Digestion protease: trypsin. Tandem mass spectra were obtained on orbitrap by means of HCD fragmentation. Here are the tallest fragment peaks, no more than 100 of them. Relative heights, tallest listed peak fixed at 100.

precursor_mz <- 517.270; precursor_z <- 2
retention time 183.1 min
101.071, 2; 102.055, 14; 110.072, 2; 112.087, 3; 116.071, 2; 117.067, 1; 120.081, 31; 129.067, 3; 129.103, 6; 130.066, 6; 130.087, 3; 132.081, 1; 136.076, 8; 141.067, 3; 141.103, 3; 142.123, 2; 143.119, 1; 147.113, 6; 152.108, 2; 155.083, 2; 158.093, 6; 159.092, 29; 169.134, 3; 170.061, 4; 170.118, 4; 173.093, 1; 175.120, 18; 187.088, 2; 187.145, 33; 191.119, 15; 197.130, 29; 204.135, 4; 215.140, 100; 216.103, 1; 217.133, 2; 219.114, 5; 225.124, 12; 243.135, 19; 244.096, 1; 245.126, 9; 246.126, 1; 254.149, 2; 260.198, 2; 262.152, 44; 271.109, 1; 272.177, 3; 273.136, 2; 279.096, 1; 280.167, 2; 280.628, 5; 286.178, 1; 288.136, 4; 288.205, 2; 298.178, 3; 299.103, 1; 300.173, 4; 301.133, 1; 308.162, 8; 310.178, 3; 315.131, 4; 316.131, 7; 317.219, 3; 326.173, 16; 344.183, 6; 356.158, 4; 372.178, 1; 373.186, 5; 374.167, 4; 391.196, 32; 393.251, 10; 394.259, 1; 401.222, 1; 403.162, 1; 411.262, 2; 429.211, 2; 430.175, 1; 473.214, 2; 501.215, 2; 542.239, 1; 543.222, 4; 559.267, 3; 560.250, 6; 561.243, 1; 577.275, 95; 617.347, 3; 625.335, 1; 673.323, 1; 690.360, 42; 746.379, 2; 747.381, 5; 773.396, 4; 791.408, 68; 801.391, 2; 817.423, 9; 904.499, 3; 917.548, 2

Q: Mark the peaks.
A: 175.120 [y1 +R]; 262.152 [y2 +S]; 391.196 [y3 +E]; 577.275 [y4 +W]; 690.360 [y5 +L]; 791.408 [y6 +T]; 904.499 [y7 +L]; 243.135 [b2 +EL]; 344.183 [b3 +T]; 158.093 [y1-NH3]; 245.126 [y2-NH3]; 373.186 [y3-H2O]; 374.167 [y3-NH3]; 559.267 [y4-H2O]; 560.250 [y4-NH3]; 280.628 [y4-NH3^2+]; 773.396 [y6-H2O]; 225.124 [b2-H2O]; 326.173 [b3-H2O]; 625.335 [b5-H2O]; 102.055 [a1]; 215.140 [a2]; 272.177 [internal LW-CO]; 288.136 [internal WE-CO]; 300.173 [internal LW]; 316.131 [internal WE]; 401.222 [internal TLW]; 403.162 [internal WES]; 112.087 [immonium R-NH3]; 159.092 [immonium W]

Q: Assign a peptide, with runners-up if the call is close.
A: ELTLWESR (0.99)

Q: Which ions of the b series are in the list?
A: b2 and b3.

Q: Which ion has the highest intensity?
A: At m/z 215.140: a2, corresponding to the first 2 residues (EL), charge 1+, minus CO.